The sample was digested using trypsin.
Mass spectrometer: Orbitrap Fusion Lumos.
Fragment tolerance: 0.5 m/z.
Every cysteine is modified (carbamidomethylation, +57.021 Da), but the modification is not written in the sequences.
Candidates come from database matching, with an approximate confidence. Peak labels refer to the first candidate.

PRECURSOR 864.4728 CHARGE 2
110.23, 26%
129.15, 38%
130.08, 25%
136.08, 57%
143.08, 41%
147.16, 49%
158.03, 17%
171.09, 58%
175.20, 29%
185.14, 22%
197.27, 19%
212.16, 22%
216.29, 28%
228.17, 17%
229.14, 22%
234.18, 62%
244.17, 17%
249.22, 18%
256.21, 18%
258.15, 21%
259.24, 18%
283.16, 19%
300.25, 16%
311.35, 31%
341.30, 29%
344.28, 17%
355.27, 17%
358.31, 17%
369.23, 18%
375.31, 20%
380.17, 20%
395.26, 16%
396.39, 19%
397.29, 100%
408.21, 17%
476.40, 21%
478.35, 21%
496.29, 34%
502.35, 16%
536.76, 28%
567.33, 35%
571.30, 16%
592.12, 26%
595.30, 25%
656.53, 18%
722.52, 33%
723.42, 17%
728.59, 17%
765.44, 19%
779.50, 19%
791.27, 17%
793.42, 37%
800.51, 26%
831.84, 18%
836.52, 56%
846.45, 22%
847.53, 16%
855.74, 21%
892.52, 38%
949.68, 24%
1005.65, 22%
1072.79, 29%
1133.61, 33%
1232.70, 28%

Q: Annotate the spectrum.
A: {"110.23": "H immonium", "129.15": "y(1)-H2O", "136.08": "Y immonium", "143.08": "a(2)", "147.16": "y(1)", "171.09": "b(2)", "234.18": "y(2)", "256.21": "a(3)", "380.17": "y(3)-NH3", "397.29": "y(3)", "496.29": "y(4)", "536.76": "y(9)++", "567.33": "b(10)++", "595.30": "y(5)", "656.53": "y(11)-H2O++ or b(6)", "723.42": "y(6)", "765.44": "a(7)", "779.50": "y(13)++", "793.42": "b(7)", "836.52": "y(7)", "855.74": "precursor-H2O++", "892.52": "b(8)", "1005.65": "b(9)", "1072.79": "y(9)", "1133.61": "b(10)", "1232.70": "b(11)"}

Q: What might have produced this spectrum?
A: AVIDEQHVLQVVYSK 0.99